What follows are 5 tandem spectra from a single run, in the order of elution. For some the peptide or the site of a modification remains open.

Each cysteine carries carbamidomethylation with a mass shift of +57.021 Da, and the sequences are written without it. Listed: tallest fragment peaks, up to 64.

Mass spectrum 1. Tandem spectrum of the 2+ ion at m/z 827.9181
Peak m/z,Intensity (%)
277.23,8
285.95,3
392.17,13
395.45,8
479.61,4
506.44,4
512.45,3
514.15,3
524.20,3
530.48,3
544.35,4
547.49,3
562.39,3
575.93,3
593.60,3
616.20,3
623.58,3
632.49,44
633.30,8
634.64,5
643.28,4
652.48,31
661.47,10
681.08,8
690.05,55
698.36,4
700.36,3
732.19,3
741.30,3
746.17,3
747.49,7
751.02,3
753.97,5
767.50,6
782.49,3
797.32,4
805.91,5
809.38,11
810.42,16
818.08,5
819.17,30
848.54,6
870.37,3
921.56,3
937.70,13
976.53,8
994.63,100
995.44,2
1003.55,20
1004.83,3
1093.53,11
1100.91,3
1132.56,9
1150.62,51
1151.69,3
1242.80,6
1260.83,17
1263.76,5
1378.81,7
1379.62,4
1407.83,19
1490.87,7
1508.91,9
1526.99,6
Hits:
  FEDLGVGGLDKEFTK, probability 99%
Backbone bonds with an ion: 12 of 14
Organism: Saccharomyces cerevisiae
Order not shown by the fragments: F1-E2, G8-L9
Marked peaks: {"b2": 277.23, "b3": 392.17, "y3": 395.45, "y4-H2O": 506.44, "y4": 524.20, "b5-H2O": 544.35, "y10^2+": 547.49, "b5": 562.39, "y11^2+": 575.93, "y12^2+": 632.49, "b6-H2O": 643.28, "y5": 652.48, "b6": 661.47, "y13-H2O^2+": 681.08, "y13^2+": 690.05, "b7-H2O": 700.36, "a8": 747.49, "y6": 767.50, "p-H2O^2+": 819.17, "y8": 937.70, "y9-H2O": 976.53, "y9": 994.63, "y9 13C": 995.44, "b10": 1003.55, "y10": 1093.53, "y11-H2O": 1132.56, "y11": 1150.62, "y11 13C": 1151.69, "b12-H2O": 1242.80, "b12": 1260.83, "y12": 1263.76, "y13": 1378.81, "y13 13C": 1379.62, "b13": 1407.83, "b14": 1508.91}

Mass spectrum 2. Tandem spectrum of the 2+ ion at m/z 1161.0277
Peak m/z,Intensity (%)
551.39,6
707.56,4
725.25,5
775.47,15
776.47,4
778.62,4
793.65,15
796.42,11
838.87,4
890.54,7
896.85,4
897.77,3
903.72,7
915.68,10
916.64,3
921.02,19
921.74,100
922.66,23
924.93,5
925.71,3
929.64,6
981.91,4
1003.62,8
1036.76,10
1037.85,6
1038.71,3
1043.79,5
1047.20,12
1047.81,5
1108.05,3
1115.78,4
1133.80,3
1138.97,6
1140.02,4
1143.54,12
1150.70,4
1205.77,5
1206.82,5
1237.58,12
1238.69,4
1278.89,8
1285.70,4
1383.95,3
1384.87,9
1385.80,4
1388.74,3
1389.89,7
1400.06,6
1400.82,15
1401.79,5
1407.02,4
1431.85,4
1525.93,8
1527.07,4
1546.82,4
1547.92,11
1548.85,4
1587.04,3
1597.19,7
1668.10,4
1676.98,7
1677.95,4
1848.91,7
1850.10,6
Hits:
  VEMIGDEYFSFLDNCKEPK, probability 99%
Backbone bonds with an ion: 10 of 18
Organism: Saccharomyces cerevisiae
Order not shown by the fragments: V1-E2, M3-I4, G5-D6, N14-K19
Marked peaks: {"y6": 775.47, "y6 13C": 776.47, "y7": 890.54, "y8": 1003.62, "y17^2+": 1047.20, "y9-NH3": 1133.80, "a10": 1143.54, "y9": 1150.70, "y10": 1237.58, "y10 13C": 1238.69, "y11": 1384.87, "y11 13C": 1385.80, "b12": 1431.85, "b13": 1546.82, "y12": 1547.92, "y12 13C": 1548.85, "y13": 1676.98, "y13 13C": 1677.95, "y15": 1848.91, "y15 13C": 1850.10}

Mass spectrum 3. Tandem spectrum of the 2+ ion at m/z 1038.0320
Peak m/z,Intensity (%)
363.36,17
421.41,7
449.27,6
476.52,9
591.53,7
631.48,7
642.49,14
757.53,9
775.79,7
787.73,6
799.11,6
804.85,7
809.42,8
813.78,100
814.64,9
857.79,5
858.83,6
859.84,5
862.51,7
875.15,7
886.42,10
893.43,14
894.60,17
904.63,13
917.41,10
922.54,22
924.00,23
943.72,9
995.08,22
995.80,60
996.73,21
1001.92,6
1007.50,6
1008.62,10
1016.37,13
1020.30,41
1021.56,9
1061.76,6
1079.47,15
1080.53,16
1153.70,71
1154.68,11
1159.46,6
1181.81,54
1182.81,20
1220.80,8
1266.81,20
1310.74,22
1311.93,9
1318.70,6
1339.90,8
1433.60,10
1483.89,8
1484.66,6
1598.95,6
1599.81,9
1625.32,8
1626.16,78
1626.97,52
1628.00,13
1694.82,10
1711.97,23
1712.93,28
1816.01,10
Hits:
  LQYSSTELPLWDGPLDIK, probability 90%
Backbone bonds with an ion: 7 of 17
Organism: Saccharomyces cerevisiae
Order not shown by the fragments: L1-Q2, Y3-E7, P9-L10, G13-D16, I17-K18
Marked peaks: {"y6": 642.49, "y7": 757.53, "b7": 809.42, "a8": 894.60, "b8-H2O": 904.63, "y16^2+": 917.41, "b8": 922.54, "y8": 943.72, "y10": 1153.70, "y10 13C": 1154.68, "y11": 1266.81, "b11": 1318.70, "b12": 1433.60, "b16": 1816.01}

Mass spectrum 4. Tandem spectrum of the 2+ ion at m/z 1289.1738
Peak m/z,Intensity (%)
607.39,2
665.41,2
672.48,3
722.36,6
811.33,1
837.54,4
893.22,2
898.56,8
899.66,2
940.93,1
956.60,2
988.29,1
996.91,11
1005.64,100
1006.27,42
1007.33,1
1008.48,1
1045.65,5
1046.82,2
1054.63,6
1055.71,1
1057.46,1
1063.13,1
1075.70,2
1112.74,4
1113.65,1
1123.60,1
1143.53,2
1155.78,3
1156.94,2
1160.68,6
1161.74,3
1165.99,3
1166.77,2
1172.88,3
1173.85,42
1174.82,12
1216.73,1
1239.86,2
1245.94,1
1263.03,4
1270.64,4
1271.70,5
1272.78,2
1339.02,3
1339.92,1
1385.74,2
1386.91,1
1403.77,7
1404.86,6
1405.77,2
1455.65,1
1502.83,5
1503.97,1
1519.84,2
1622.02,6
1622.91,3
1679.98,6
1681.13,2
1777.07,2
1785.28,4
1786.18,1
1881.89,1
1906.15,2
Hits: no peptide assigned

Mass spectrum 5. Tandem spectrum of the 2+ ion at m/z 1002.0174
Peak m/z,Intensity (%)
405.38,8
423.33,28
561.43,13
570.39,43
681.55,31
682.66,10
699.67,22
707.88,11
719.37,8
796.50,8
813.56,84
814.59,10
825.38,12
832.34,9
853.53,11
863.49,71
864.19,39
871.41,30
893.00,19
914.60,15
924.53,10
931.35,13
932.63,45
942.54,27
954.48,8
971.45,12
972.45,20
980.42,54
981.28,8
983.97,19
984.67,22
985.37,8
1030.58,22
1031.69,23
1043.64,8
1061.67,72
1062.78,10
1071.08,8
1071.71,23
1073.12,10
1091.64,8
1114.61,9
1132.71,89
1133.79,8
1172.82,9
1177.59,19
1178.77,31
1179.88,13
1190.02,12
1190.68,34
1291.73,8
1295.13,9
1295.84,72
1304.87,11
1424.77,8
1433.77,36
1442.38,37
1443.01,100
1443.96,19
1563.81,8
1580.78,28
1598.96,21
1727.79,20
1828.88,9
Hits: no reliable match

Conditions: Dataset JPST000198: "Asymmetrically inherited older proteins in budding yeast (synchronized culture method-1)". The sample was taken from Saccharomyces cerevisiae. The study looks for older proteins that are asymmetrically kept by budding yeast mother cells during division. Cells were synchronized in G1 with alpha-factor mating pheromone, then grown through one cycle while newly made proteins were labelled with a stable isotope amino acid. Mother and daughter cells were then separated and analysed in three datasets, each split into fractions. Experimental condition: material: daughter cells; treatment: alpha-factor synchronization; time: one cell cycle after G1 release; fraction: fraction 3. Protease: trypsin. For these measurements the instrument was LTQ Orbitrap. Fragment m/z values are accurate only to about 0.5.